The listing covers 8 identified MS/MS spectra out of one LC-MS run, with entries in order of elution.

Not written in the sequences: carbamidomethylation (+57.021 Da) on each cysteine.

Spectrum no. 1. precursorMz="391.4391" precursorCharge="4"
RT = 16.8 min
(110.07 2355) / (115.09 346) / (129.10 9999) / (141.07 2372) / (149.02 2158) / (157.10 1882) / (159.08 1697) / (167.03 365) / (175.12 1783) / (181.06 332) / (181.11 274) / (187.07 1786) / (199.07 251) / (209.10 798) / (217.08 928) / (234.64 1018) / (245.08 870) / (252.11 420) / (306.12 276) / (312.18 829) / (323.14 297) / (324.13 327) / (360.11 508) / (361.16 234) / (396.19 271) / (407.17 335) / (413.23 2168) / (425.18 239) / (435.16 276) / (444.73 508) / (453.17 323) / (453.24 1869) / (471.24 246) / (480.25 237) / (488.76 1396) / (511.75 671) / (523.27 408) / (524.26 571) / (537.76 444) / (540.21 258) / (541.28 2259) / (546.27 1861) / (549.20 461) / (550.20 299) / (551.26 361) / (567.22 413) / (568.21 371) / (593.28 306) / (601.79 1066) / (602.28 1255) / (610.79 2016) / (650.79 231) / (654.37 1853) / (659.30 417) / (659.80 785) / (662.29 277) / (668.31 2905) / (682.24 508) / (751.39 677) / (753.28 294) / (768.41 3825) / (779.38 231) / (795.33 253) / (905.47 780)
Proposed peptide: GVADEDAHNIQTHR
Probability correct: 99%
Interpreted peaks:
| m/z | ion |
|---|---|
| 110.07 | imm. H |
| 129.10 | a2 |
| 157.10 | b2 |
| 159.08 | internal AD-CO |
| 175.12 | y1 |
| 181.11 | internal AH-CO |
| 187.07 | internal AD |
| 209.10 | internal AH |
| 217.08 | internal DE-CO |
| 245.08 | internal DE |
| 252.11 | internal HN |
| 312.18 | y2 |
| 323.14 | internal AHN |
| 324.13 | internal DAH |
| 360.11 | internal DED |
| 413.23 | y3 |
| 444.73 | y7-NH3++ |
| 453.17 | internal EDAH |
| 453.24 | y7++ |
| 480.25 | y8-NH3++ |
| 488.76 | y8++ |
| 523.27 | y4-H2O |
| 524.26 | y4-NH3 |
| 537.76 | y9-NH3++ |
| 541.28 | y4 |
| 546.27 | y9++ |
| 601.79 | y10-H2O++ |
| 602.28 | y10-NH3++ |
| 610.79 | y10++ |
| 654.37 | y5 |
| 659.30 | y11-H2O++ |
| 659.80 | y11-NH3++ |
| 668.31 | y11++ |
| 751.39 | y6-NH3 |
| 768.41 | y6 |
| 795.33 | b8 |
| 905.47 | y7 |

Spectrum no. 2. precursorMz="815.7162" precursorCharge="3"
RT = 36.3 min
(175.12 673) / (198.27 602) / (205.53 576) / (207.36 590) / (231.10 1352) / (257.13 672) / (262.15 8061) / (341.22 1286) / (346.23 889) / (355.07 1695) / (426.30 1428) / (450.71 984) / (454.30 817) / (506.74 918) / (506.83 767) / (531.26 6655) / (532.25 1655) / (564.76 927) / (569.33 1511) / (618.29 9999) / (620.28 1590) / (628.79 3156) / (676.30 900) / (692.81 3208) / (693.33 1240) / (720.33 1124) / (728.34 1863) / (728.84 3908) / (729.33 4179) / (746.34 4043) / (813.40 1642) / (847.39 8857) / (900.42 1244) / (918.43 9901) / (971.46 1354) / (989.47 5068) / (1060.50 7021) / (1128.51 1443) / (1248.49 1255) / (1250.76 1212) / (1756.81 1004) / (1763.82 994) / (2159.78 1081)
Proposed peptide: LGLGLDDESNNQQAAATQSPGDSR via the M+1 peak
Probability correct: 90%
Interpreted peaks:
| m/z | ion |
|---|---|
| 175.12 | y1 |
| 257.13 | y5-H2O++ |
| 262.15 | y2 |
| 341.22 | b4 |
| 426.30 | a5 |
| 450.71 | y9-H2O++ |
| 454.30 | b5 |
| 531.26 | y5 |
| 569.33 | b6 |
| 618.29 | y6 |
| 728.34 | y7-H2O |
| 746.34 | y7 |
| 813.40 | b8 |
| 847.39 | y8 |
| 918.43 | y9 |
| 971.46 | y10-H2O |
| 989.47 | y10 |
| 1060.50 | y11 |
| 1128.51 | b11 |

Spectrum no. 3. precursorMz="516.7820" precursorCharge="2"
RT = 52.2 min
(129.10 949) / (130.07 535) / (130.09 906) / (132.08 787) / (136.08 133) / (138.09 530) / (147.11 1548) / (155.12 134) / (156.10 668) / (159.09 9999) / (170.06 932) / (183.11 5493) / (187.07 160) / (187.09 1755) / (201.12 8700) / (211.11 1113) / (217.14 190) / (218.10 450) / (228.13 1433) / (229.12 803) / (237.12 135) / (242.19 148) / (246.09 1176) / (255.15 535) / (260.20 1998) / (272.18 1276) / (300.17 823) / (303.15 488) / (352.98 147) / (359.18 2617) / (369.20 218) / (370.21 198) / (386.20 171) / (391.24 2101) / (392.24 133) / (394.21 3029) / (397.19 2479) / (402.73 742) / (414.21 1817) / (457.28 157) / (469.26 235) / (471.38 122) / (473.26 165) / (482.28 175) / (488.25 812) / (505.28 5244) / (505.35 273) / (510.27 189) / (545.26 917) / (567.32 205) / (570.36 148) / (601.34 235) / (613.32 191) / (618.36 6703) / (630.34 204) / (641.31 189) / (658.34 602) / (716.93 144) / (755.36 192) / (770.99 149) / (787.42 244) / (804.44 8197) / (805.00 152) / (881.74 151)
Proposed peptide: EVWLNMLK
Probability correct: 99%
Interpreted peaks:
| m/z | ion |
|---|---|
| 129.10 | y1-H2O |
| 130.09 | y1-NH3 |
| 147.11 | y1 |
| 159.09 | imm. W |
| 201.12 | a2 |
| 211.11 | b2-H2O |
| 218.10 | internal NM-CO |
| 228.13 | internal LN |
| 229.12 | b2 |
| 242.19 | y2-H2O |
| 246.09 | internal NM |
| 260.20 | y2 |
| 272.18 | internal WL-CO |
| 300.17 | internal WL |
| 359.18 | internal LNM |
| 391.24 | y3 |
| 394.21 | y6-NH3++ |
| 397.19 | b3-H2O |
| 402.73 | y6++ |
| 414.21 | internal WLN |
| 488.25 | y4-NH3 |
| 505.28 | y4 |
| 510.27 | b4-H2O |
| 545.26 | internal WLNM |
| 601.34 | y5-NH3 |
| 618.36 | y5 |
| 755.36 | b6-H2O |
| 787.42 | y6-NH3 |
| 804.44 | y6 |

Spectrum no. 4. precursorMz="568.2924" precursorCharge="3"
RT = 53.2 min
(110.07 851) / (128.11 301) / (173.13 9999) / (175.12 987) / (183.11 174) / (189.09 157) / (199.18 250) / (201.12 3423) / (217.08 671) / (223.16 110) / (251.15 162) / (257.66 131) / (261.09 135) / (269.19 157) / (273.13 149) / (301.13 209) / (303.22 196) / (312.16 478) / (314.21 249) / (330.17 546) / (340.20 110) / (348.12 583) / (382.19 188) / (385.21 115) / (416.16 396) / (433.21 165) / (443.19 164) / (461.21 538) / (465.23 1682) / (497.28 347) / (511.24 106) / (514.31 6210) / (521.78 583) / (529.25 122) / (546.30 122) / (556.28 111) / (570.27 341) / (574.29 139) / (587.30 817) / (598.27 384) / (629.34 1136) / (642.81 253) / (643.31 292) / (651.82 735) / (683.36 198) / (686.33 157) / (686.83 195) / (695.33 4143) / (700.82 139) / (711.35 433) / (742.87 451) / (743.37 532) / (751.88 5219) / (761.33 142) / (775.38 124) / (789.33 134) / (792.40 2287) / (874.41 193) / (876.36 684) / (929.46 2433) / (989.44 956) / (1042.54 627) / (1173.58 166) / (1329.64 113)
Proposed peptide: SLLSQ(deam)MLHYDPNKR
Probability correct: 99%
Interpreted peaks:
| m/z | ion |
|---|---|
| 110.07 | imm. H |
| 173.13 | a2 |
| 175.12 | y1 |
| 183.11 | b2-H2O |
| 189.09 | internal SQ(deam)-CO |
| 201.12 | b2 |
| 217.08 | internal SQ(deam) |
| 223.16 | internal LH-CO |
| 251.15 | internal LH |
| 257.66 | y4++ |
| 261.09 | internal Q(deam)M |
| 273.13 | internal HY-CO |
| 301.13 | internal HY |
| 303.22 | y2 |
| 312.16 | internal LSQ(deam)-H2O |
| 314.21 | b3 |
| 330.17 | internal LSQ(deam) |
| 340.20 | internal PNK |
| 348.12 | internal SQ(deam)M |
| 382.19 | internal MLH |
| 416.16 | internal HYD |
| 461.21 | internal LSQ(deam)M |
| 465.23 | y7++ |
| 497.28 | y4-NH3 |
| 511.24 | internal Q(deam)MLH |
| 514.31 | y4 |
| 521.78 | y8++ |
| 529.25 | b9-NH3++ |
| 587.30 | y9++ |
| 629.34 | y5 |
| 642.81 | y10-H2O++ |
| 643.31 | b6-H2O |
| 651.82 | y10++ |
| 686.33 | y11-H2O++ |
| 686.83 | y11-H2O++ M+1 |
| 695.33 | y11++ |
| 700.82 | b12++ |
| 742.87 | y12-H2O++ |
| 743.37 | y12-H2O++ M+1 |
| 751.88 | y12++ |
| 792.40 | y6 |
| 929.46 | y7 |
| 1042.54 | y8 |
| 1173.58 | y9 |

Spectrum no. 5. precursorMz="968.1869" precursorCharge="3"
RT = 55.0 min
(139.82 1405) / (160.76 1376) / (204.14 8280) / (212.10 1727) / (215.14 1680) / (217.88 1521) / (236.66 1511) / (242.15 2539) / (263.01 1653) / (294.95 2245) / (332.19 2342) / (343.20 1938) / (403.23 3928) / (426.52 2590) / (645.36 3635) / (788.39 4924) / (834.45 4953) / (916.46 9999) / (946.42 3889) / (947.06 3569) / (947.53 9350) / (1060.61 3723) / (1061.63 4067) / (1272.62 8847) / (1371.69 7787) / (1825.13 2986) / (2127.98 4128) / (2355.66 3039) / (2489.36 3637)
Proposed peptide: EVLHNQLLLQTQLVDQLQQQEAQGK via the M+1 peak
Probability correct: 85%
Interpreted peaks:
| m/z | ion |
|---|---|
| 204.14 | y2 |
| 242.15 | internal QL |
| 332.19 | y3 |
| 343.20 | internal LQT |
| 403.23 | y4 |
| 645.36 | b11++ |
| 788.39 | y7 |
| 834.45 | b7 |
| 916.46 | y8 |
| 947.53 | b8 |
| 1060.61 | b9 |
| 1272.62 | y11 |
| 1371.69 | y12 |

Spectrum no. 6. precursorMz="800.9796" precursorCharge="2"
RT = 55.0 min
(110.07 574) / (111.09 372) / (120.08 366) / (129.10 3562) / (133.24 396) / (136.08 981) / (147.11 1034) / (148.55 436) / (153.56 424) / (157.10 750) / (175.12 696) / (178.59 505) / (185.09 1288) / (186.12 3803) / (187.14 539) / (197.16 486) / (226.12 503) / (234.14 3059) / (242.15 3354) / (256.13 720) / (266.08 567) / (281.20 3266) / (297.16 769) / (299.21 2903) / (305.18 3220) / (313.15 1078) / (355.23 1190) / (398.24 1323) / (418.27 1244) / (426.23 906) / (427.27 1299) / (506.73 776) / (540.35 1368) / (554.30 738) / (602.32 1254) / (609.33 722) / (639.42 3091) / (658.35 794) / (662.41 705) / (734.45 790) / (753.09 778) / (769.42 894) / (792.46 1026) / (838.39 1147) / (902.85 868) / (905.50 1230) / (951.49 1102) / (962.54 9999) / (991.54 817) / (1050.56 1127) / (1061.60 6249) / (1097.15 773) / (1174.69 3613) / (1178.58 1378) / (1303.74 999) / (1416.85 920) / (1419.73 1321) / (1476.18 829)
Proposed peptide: GKLQLVGTAAMLLASK
Probability correct: 99%
Interpreted peaks:
| m/z | ion |
|---|---|
| 129.10 | y1-H2O |
| 147.11 | y1 |
| 157.10 | internal VG |
| 186.12 | b2 |
| 234.14 | y2 |
| 242.15 | internal LQ |
| 281.20 | b3-H2O |
| 299.21 | b3 |
| 305.18 | y3 |
| 355.23 | internal LQL |
| 398.24 | internal QLVG |
| 418.27 | y4 |
| 427.27 | b4 |
| 540.35 | b5 |
| 639.42 | b6 |
| 792.46 | parent-NH3++ |
| 905.50 | y9 |
| 962.54 | y10 |
| 1061.60 | y11 |
| 1174.69 | y12 |

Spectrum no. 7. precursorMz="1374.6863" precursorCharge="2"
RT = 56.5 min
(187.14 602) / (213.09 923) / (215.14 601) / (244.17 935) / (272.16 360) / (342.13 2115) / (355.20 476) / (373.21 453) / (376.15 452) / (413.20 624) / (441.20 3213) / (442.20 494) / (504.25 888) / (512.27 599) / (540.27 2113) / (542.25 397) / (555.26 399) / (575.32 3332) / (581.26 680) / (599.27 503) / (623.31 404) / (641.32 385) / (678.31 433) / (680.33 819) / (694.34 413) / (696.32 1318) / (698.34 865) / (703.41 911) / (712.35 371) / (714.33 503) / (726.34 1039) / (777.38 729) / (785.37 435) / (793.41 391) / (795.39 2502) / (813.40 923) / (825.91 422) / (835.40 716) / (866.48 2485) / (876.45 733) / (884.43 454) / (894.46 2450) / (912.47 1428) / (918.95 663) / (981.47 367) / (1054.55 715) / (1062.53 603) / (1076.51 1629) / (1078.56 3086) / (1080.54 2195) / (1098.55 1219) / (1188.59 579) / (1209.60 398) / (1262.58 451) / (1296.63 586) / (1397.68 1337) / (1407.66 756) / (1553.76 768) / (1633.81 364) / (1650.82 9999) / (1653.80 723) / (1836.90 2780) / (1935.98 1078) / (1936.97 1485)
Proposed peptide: TLGTPDEVVWPGVTSMPDYKPSFPK
Probability correct: 99%
Interpreted peaks:
| m/z | ion |
|---|---|
| 187.14 | a2 |
| 213.09 | internal PD |
| 215.14 | b2 |
| 244.17 | y2 |
| 272.16 | b3 |
| 342.13 | internal PDE |
| 355.20 | b4-H2O |
| 373.21 | b4 |
| 376.15 | internal PDY |
| 441.20 | internal PDEV |
| 504.25 | internal PDYK |
| 540.27 | internal PDEVV |
| 575.32 | y5 |
| 696.32 | b7-H2O |
| 703.41 | y6 |
| 714.33 | b7 |
| 726.34 | internal PDEVVW |
| 795.39 | b8-H2O |
| 813.40 | b8 |
| 825.91 | y15++ |
| 866.48 | y7 |
| 894.46 | b9-H2O |
| 912.47 | b9 |
| 918.95 | y16++ |
| 1078.56 | y9 |
| 1080.54 | b10-H2O |
| 1098.55 | b10 |
| 1188.59 | y21++ |
| 1209.60 | y10 |
| 1296.63 | y11 |
| 1397.68 | y12 |
| 1553.76 | y14 |
| 1633.81 | y15-NH3 |
| 1650.82 | y15 |
| 1836.90 | y16 |
| 1935.98 | y17 |
| 1936.97 | y17 M+1 |

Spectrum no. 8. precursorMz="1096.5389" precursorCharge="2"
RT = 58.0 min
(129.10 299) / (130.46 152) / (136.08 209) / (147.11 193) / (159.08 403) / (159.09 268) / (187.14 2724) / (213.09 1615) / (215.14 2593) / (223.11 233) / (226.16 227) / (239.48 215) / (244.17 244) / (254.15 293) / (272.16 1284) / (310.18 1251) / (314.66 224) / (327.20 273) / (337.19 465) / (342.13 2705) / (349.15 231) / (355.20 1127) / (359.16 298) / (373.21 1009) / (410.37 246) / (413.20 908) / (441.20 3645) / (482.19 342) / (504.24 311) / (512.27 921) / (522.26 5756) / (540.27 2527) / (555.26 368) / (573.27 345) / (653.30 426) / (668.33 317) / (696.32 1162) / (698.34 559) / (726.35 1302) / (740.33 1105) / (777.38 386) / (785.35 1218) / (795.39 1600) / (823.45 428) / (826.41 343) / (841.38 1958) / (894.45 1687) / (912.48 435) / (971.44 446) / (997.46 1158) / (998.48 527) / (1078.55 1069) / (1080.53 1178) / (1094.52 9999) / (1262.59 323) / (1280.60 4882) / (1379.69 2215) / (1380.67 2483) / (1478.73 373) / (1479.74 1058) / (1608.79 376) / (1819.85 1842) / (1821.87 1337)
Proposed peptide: TLGTPDEVVWPGVTSMPDYK
Probability correct: 99%
Interpreted peaks:
| m/z | ion |
|---|---|
| 129.10 | y1-H2O |
| 136.08 | imm. Y |
| 147.11 | y1 |
| 159.08 | internal GT |
| 159.09 | imm. W |
| 187.14 | a2 |
| 213.09 | internal PD |
| 215.14 | b2 |
| 244.17 | a3 |
| 254.15 | b3-H2O |
| 272.16 | b3 |
| 310.18 | y2 |
| 342.13 | internal PDE |
| 355.20 | b4-H2O |
| 373.21 | b4 |
| 441.20 | internal PDEV |
| 504.24 | y4-H2O |
| 522.26 | y4 |
| 540.27 | internal PDEVV |
| 573.27 | internal PGVTSM |
| 653.30 | y5 |
| 696.32 | b7-H2O |
| 726.35 | internal PDEVVW |
| 740.33 | y6 |
| 795.39 | b8-H2O |
| 841.38 | y7 |
| 894.45 | b9-H2O |
| 997.46 | y9 |
| 1080.53 | b10-H2O |
| 1094.52 | y10 |
| 1262.59 | y11-H2O |
| 1280.60 | y11 |
| 1478.73 | y13 |
| 1819.85 | y16 |

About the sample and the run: In terms of species, the sample is from Homo sapiens. The protein sample was treated with trypsin for digestion. Fragmentation: HCD.